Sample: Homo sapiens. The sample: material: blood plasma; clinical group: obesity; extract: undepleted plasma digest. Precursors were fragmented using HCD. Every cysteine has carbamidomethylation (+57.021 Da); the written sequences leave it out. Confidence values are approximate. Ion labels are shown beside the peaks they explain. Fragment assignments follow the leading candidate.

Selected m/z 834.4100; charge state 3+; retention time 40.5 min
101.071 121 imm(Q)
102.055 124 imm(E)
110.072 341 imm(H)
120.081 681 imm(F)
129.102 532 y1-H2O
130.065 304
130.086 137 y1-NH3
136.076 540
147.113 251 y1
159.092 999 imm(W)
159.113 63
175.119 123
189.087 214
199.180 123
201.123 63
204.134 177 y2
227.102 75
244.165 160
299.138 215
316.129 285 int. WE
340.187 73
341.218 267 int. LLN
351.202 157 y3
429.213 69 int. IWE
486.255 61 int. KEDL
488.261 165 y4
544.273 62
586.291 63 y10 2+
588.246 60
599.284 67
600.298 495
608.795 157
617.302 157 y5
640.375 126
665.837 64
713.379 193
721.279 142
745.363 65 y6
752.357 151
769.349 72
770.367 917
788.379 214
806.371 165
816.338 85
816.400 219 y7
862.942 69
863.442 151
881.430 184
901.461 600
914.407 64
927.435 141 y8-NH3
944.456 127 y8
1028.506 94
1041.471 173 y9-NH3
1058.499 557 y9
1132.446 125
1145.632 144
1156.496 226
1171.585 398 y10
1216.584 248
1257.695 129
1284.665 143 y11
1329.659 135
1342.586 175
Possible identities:
  (ac)-M(ox)GGKEDLIWELLNQAQEHFGK, probability 99%
Theoretical neutral mass: 2500.2057 Da
Precursor mass error: +1.0 ppm
Intensity explained: 47%
Bonds covered: 11 of 20
Protein's organism: Homo sapiens